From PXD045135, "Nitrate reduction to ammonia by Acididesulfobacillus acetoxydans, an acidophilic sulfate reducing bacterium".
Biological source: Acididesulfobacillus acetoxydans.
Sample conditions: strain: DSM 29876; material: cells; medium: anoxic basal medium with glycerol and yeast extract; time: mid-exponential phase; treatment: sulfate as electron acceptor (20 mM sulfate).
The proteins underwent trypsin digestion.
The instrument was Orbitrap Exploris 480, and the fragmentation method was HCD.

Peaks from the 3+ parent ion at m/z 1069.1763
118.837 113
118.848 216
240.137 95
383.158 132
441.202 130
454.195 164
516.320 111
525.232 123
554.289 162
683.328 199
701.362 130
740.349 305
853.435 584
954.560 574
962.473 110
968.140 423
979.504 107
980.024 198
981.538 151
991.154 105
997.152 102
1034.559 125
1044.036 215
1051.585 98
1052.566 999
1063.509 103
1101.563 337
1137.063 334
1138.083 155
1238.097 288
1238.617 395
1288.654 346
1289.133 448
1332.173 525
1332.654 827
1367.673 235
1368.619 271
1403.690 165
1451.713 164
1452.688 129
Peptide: ESSPAASTW[Oxidation]ADESQEVLAGTGERELGGNGRK (0.40)
Ion assignments:
mz,ion
240.137,internal PAA
383.158,b(4)-H2O
454.195,b(5)-H2O
525.232,b(6)-H2O
701.362,y(14)²⁺
968.140,y(28)³⁺
979.504,y(19)²⁺
997.152,y(29)³⁺
1044.036,y(20)²⁺
1063.509,precursor-NH3³⁺
1101.563,y(21)²⁺
1137.063,y(22)²⁺
1238.097,y(23)²⁺
1367.673,y(26)²⁺
1451.713,y(28)²⁺